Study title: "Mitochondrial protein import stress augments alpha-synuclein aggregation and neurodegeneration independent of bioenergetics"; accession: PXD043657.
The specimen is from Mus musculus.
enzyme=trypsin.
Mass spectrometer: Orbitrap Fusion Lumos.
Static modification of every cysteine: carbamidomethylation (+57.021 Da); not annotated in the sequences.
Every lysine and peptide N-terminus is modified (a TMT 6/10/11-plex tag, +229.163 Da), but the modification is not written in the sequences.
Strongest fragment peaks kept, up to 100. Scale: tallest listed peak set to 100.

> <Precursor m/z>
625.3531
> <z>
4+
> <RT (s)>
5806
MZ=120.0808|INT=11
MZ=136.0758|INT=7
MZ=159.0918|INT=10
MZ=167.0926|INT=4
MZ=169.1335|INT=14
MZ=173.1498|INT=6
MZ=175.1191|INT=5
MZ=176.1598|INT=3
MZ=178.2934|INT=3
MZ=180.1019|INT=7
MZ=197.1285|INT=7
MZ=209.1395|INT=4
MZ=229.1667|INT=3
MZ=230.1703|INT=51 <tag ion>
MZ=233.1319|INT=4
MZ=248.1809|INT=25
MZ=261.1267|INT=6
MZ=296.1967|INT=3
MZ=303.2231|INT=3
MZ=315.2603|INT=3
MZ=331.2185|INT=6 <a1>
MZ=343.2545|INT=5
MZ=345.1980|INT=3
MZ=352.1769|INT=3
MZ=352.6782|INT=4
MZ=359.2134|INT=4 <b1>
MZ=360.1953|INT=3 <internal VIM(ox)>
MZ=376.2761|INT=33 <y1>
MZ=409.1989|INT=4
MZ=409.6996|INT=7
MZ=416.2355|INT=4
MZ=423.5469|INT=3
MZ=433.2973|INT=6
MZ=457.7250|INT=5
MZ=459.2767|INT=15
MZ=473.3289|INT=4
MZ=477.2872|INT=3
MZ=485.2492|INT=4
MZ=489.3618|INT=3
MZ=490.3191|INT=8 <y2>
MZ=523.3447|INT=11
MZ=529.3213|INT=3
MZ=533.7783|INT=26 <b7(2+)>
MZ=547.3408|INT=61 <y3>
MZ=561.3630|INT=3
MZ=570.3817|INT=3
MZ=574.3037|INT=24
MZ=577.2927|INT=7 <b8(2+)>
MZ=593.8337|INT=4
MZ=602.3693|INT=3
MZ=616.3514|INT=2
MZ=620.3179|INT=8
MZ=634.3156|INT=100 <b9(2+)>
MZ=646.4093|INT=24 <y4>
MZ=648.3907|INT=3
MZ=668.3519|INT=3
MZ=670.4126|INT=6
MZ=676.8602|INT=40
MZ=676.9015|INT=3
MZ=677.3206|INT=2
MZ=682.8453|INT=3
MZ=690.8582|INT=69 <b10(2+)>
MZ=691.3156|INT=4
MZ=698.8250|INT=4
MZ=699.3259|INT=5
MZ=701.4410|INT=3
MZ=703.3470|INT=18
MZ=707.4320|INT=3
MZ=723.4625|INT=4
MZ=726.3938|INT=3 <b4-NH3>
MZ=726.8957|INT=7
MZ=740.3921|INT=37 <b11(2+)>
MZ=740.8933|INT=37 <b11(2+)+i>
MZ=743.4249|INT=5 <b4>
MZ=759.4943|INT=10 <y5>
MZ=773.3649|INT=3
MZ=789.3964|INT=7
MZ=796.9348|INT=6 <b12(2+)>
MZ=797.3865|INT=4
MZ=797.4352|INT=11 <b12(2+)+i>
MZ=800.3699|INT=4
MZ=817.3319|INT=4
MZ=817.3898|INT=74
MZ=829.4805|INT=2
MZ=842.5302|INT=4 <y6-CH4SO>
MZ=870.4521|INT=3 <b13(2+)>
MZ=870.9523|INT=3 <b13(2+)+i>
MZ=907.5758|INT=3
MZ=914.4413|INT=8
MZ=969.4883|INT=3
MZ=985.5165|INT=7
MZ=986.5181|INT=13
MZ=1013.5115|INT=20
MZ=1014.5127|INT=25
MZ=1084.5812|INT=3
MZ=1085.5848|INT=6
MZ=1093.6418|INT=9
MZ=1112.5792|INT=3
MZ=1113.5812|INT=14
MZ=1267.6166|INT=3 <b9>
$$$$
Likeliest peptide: ELRDHADSNIVIM(ox)LVGNK
Confidence: confident
Other contenders: none found
Formula: C102[13C]8H186N28[15N]2O33S | Precursor error: +4.2 ppm | Matched intensity: 47% | Bond coverage: 13 of 17 | Measured neutral mass: 2497.383 Da